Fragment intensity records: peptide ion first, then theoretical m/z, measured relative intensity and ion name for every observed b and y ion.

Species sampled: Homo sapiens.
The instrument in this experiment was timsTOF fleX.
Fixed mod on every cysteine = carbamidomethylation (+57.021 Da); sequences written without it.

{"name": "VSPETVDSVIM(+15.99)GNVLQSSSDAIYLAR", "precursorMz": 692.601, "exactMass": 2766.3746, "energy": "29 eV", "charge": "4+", "ms2": [[246.16, 63, "y2"], [498.26, 49, "y9++"], [514.25, 82, "b5"], [522.30, 13, "y4"], [635.39, 61, "y5"], [662.35, 82, "y12++"], [706.42, 65, "y6"], [711.88, 100, "y13++"], [728.35, 28, "b7"], [815.38, 40, "b8"], [821.45, 59, "y7"], [908.48, 63, "y8"], [914.45, 61, "b9"], [995.52, 69, "y9"], [1082.55, 30, "y10"], [1210.61, 14, "y11"], [1323.69, 31, "y12"], [1345.63, 11, "b13"]]}

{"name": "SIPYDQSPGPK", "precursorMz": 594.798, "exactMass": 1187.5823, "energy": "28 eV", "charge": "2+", "ms2": [[485.27, 48, "y5"], [613.33, 32, "y6"], [728.36, 91, "y7"], [891.42, 28, "y8"], [988.47, 100, "y9"]]}

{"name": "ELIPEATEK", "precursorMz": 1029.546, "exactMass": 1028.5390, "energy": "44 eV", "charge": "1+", "ms2": [[448.24, 100, "y4"], [577.28, 47, "y5"], [653.35, 41, "b6"], [674.34, 49, "y6"], [787.42, 47, "y7"], [883.44, 66, "b8"]]}

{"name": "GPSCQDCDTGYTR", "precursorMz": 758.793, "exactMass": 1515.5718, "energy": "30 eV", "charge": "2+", "ms2": [[276.17, 23, "y2"], [496.25, 43, "y4"], [530.20, 10, "b5"], [597.30, 100, "y5"], [645.23, 61, "b6"], [872.36, 36, "y7"], [920.29, 44, "b8"], [987.38, 48, "y8"], [1021.33, 67, "b9"], [1078.36, 13, "b10"], [1115.44, 46, "y9"], [1241.42, 44, "b11"], [1362.50, 29, "y11"]]}

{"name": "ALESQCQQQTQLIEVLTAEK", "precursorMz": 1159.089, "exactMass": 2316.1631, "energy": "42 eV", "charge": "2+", "ms2": [[529.26, 100, "b5"], [561.32, 43, "y5"], [660.39, 96, "y6"], [789.44, 57, "y7"], [817.35, 53, "b7"], [945.41, 72, "b8"], [1015.60, 38, "y9"], [1073.47, 67, "b9"], [1372.77, 50, "y12"]]}

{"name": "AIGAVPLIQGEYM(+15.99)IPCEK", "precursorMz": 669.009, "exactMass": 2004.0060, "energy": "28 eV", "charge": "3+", "ms2": [[242.15, 81, "b3"], [412.26, 57, "b5"], [436.19, 11, "y3"], [533.24, 47, "y4"], [622.39, 54, "b7"], [635.78, 64, "y10++"], [646.32, 74, "y5"], [735.48, 89, "b8"], [748.86, 50, "y12++"], [793.36, 53, "y6"], [797.39, 61, "y13++"], [846.92, 100, "y14++"], [863.53, 56, "b9"], [910.95, 64, "y16++"], [956.42, 49, "y7"], [1085.46, 42, "y8"], [1142.49, 42, "y9"], [1212.66, 11, "b12"], [1270.54, 46, "y10"], [1359.70, 40, "b13"], [1383.63, 46, "y11"]]}

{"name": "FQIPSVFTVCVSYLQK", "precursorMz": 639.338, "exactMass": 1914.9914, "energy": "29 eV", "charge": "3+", "ms2": [[389.22, 72, "b3"], [449.23, 77, "y7++"], [498.76, 81, "y8++"], [638.35, 29, "y5"], [672.36, 33, "y11++"], [672.37, 73, "b6"], [737.42, 94, "y6"], [764.40, 83, "y13++"], [820.94, 100, "y14++"], [897.45, 81, "y7"], [920.49, 40, "b8"], [996.52, 12, "y8"], [1019.56, 59, "b9"], [1097.57, 26, "y9"]]}

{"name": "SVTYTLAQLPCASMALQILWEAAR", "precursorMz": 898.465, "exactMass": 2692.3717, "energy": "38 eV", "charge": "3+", "ms2": [[246.16, 96, "y2"], [446.24, 91, "y4"], [552.27, 81, "b5"], [632.32, 68, "y5"], [665.35, 15, "b6"], [736.39, 53, "b7"], [745.40, 74, "y6"], [858.48, 71, "y7"], [864.45, 46, "b8"], [915.47, 100, "y16++"], [977.53, 82, "b9"], [986.54, 40, "y8"], [1099.63, 79, "y9"], [1170.66, 31, "y10"], [1203.62, 28, "y21++"], [1392.68, 49, "b13"]]}

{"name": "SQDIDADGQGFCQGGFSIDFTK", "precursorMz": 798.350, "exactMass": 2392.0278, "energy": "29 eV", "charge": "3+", "ms2": [[444.21, 49, "b4"], [510.26, 42, "y4"], [550.27, 100, "y10++"], [559.24, 49, "b5"], [623.34, 82, "y5"], [630.27, 21, "b6"], [630.29, 92, "y11++"], [710.37, 78, "y6"], [732.33, 100, "y13++"], [745.30, 42, "b7"], [802.32, 36, "b8"], [824.87, 48, "y15++"], [857.44, 68, "y7"], [882.39, 58, "y16++"], [914.46, 57, "y8"], [917.91, 88, "y17++"], [930.38, 46, "b9"], [971.48, 51, "y9"], [987.40, 70, "b10"], [1089.48, 37, "y20++"], [1099.54, 40, "y10"], [1134.47, 75, "b11"], [1294.50, 38, "b12"]]}